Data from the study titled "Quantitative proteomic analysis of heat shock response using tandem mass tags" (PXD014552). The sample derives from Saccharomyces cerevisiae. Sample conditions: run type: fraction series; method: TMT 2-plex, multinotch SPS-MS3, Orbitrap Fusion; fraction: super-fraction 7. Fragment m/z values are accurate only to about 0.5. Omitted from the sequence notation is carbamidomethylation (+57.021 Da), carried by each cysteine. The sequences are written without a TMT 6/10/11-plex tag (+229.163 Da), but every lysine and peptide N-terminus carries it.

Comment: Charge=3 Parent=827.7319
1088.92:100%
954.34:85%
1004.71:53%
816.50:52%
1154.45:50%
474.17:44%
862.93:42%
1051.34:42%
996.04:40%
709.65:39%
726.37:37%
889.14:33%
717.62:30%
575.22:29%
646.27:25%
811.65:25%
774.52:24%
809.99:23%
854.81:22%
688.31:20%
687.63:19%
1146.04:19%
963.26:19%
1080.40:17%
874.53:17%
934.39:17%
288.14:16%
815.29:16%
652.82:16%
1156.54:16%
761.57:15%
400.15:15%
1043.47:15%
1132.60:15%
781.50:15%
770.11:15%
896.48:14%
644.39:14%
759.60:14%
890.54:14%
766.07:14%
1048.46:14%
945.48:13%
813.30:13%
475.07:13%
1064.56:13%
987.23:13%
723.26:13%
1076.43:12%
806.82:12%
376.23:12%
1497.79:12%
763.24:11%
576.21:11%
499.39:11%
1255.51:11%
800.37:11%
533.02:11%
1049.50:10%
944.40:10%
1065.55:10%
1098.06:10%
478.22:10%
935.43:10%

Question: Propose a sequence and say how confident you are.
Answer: FTPWSDLDNQNCQATWIR, 0.99

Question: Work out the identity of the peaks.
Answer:
288.14 y(2)
474.17 y(3)
475.07 y(3)+i
478.22 b(2)
575.22 y(4) or b(3)
644.39 b(9)-H2O^2
646.27 y(5)
717.62 b(10)^2
774.52 b(11)^2
854.81 b(12)^2
934.39 y(7)
954.34 y(15)^2 or b(14)^2
963.26 b(6)
1004.71 b(15)^2
1048.46 y(8) or a(7)
1076.43 b(7)
1154.45 b(17)^2

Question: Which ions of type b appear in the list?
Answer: b2, b6, b7, b10, b11, b12, b15 and b17.

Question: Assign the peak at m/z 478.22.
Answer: The m/z 478.22 peak is b(2), meaning the first 2 residues (FT), charge 1+.

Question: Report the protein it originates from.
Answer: Probable mannosyltransferase KTR4 (KTR4, P38131), residues 436 to 453.